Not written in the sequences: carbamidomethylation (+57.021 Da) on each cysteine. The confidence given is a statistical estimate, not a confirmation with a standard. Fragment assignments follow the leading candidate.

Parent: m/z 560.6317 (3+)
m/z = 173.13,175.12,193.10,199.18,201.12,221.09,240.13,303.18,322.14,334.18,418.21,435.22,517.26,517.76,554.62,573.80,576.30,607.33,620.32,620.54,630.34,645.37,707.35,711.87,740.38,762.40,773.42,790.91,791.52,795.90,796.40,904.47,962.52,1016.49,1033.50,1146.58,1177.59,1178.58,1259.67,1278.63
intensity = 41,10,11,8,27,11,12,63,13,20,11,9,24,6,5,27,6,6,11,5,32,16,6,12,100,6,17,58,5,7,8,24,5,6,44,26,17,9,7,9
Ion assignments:
- 175.12: y1
- 303.18: y2
- 418.21: y3
- 517.26: y4
- 645.37: y5
- 773.42: y6
- 904.47: y7
- 1033.50: y8
- 1146.58: y9
- 573.80: y9(2+)
- 1259.67: y10
- 630.34: y10(2+)
- 711.87: y11(2+)
- 740.38: y12(2+)
- 790.91: y13(2+)
- 201.12: b2
- 240.13: b3-H2O
- 173.13: a2
- 554.62: precursor-H2O(3+)
- 193.10: int. GY-CO
- 221.09: int. GY
- 322.14: int. TGY
- 334.18: int. GYL
- 435.22: int. TGYL
Assignment: VTGYLIEMQKVDQR
Probability: 99%
Calculated mass: 1678.8712 Da
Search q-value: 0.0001
Organism: Mus musculus
Measured neutral mass: 1678.873 Da
Residues the ladder does not order: none

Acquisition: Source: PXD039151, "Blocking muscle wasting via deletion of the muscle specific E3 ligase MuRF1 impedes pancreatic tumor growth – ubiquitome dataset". The sample is from Mus musculus. Recorded for this sample: material: tibialis anterior muscle (pooled); extract: diGly (K-ε-GG) ubiquitin remnant peptide enrichment. Protease used: trypsin. Instrument: Orbitrap Fusion Lumos (fragmentation by HCD).